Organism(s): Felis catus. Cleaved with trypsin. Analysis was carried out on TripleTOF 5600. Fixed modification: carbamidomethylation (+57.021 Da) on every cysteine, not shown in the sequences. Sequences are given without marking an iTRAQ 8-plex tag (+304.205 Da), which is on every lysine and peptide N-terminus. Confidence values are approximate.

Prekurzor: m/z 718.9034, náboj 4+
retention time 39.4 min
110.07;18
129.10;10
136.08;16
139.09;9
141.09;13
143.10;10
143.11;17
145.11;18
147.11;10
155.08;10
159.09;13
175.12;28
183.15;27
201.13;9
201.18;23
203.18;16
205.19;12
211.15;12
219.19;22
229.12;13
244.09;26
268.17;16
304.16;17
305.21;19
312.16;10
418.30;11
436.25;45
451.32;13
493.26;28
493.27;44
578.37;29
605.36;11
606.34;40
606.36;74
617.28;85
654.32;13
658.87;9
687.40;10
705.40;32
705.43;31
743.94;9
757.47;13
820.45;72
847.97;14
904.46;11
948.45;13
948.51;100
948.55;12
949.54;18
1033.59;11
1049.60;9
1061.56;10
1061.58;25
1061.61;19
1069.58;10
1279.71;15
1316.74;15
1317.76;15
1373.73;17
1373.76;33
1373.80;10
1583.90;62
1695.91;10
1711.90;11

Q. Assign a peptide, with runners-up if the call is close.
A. MGLVDQLVEPLGPGLKPSEER
P(correct): 99%

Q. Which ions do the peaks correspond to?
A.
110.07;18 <?>
129.10;10 <?>
136.08;16 <?>
139.09;9 <?>
141.09;13 <?>
143.10;10 <?>
143.11;17 <?>
145.11;18 <?>
147.11;10 <?>
155.08;10 <internal-GP>
159.09;13 <?>
175.12;28 <y1+>
183.15;27 <?>
201.13;9 <?>
201.18;23 <?>
203.18;16 <?>
205.19;12 <?>
211.15;12 <?>
219.19;22 <?>
229.12;13 <?>
244.09;26 <internal-DQ>
268.17;16 <internal-PLG>
304.16;17 <y2+>
305.21;19 <intact tag>
312.16;10 <?>
418.30;11 <?>
436.25;45 <b1+>
451.32;13 <?>
493.26;28 <?>
493.27;44 <b2+>
578.37;29 <a3+>
605.36;11 <?>
606.34;40 <?>
606.36;74 <b3+>
617.28;85 <y5+>
654.32;13 <?>
658.87;9 <y9++>
687.40;10 <y10++>
705.40;32 <?>
705.43;31 <b4+>
743.94;9 <y11++>
757.47;13 <?>
820.45;72 <b5+>
847.97;14 <y13-H2O++>
904.46;11 <?>
948.45;13 <?>
948.51;100 <b6+>
948.55;12 <?>
949.54;18 <?>
1033.59;11 <?>
1049.60;9 <y6+>
1061.56;10 <?>
1061.58;25 <?>
1061.61;19 <b7+>
1069.58;10 <?>
1279.71;15 <?>
1316.74;15 <y9+>
1317.76;15 <?>
1373.73;17 <?>
1373.76;33 <y10+>
1373.80;10 <?>
1583.90;62 <y12+>
1695.91;10 <y13-NH3+>
1711.90;11 <?>

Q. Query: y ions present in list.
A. y1, y2, y5, y6, y9, y10, y11 and y12.

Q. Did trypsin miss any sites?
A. None were missed.

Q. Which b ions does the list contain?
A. b1, b2, b3, b4, b5, b6 and b7.

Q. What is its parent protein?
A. enoyl-CoA hydratase (HADHA, A0ABI7XMS2), residues 215 to 235.